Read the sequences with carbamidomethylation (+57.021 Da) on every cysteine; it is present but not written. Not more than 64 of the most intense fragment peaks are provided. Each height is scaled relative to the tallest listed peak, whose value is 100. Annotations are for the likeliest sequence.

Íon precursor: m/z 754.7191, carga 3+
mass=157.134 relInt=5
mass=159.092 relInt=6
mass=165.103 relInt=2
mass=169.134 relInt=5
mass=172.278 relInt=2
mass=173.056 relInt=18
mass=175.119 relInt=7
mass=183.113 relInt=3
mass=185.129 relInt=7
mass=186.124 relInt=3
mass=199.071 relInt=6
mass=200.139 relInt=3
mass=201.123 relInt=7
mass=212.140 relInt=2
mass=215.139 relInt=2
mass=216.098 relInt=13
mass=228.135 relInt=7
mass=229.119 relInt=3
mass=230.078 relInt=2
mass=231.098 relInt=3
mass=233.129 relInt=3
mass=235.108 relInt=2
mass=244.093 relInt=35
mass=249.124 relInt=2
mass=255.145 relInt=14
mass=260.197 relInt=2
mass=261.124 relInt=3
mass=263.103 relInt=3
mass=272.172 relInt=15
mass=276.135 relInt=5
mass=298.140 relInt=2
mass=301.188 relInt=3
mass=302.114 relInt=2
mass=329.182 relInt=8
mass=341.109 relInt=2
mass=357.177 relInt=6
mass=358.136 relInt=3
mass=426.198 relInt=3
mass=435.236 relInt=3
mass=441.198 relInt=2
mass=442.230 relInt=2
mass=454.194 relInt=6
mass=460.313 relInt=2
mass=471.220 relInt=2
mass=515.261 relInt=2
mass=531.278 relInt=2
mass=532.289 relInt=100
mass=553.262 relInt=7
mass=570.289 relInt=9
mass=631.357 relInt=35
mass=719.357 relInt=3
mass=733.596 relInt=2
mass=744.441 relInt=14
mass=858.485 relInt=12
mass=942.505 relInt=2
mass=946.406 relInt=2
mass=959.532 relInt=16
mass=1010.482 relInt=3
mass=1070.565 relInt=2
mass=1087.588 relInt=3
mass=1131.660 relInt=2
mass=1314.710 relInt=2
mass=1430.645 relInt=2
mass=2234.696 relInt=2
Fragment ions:
internal-AL-28 157.134
b_2 173.056
y_1 175.119
internal-AL 185.129
internal-LN-28 200.139
internal-DI-28 201.123
internal-IT 215.139
a_3 216.098
internal-LN 228.135
internal-DI 229.119
internal-TE 231.098
internal-PY-28 233.129
b_3 244.093
y_2-17 255.145
internal-PY 261.124
y_2 272.172
internal-FQ 276.135
a_4 329.182
b_4 357.177
y_3 435.236
internal-LNVD 442.230
b_5-17 454.194
b_5 471.220
y_4-17 515.261
y_4 532.289
b_6-17 553.262
b_6 570.289
y_5 631.357
y_6 744.441
y_7 858.485
y_8-17 942.505
y_8 959.532
b_10-18 1010.482
y_9-17 1070.565
y_9 1087.588
Candidates:
1) DGALNVDITEFQTNLVPYPR: 50%
2) DGALNVDLTEFQTNLVPYPR: 50%

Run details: The proteins were cleaved with trypsin. The instrument was Q Exactive.